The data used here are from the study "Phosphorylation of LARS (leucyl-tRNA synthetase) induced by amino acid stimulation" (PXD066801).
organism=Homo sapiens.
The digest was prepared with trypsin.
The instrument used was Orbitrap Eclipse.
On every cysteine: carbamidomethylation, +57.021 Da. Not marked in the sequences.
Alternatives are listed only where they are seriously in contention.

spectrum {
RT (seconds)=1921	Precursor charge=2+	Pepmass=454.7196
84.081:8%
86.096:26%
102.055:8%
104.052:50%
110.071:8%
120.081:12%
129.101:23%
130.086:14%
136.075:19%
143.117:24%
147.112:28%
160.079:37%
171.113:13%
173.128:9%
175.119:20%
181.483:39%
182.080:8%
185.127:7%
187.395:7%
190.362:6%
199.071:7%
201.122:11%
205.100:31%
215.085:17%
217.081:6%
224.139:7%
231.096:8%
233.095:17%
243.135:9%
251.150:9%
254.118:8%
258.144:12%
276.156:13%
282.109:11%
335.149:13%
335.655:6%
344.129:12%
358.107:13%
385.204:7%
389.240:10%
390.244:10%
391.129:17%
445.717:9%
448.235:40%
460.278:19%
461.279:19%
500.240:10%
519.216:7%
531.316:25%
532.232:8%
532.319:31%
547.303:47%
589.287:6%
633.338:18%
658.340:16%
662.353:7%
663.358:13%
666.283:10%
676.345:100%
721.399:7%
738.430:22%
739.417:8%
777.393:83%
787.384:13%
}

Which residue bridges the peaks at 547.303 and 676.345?
The gap amounts to 129.042; the matching residue is glutamate (E) at residue mass 129.043.

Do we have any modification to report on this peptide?
Modifications to report: none.

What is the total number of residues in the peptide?
7 residues in total.

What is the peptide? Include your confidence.
MTEVLCR (confidence 99%)

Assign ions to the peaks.
86.096: Imm-L/I
102.055: Imm-E
104.052: Imm-M
175.119: y1
205.100: a2
215.085: b2-H2O
231.096: internal TE
233.095: b2
335.149: y2
344.129: b3-H2O
445.717: precursor-H2O++
448.235: y3
547.303: y4
658.340: y5-H2O
676.345: y5
777.393: y6

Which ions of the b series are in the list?
b2.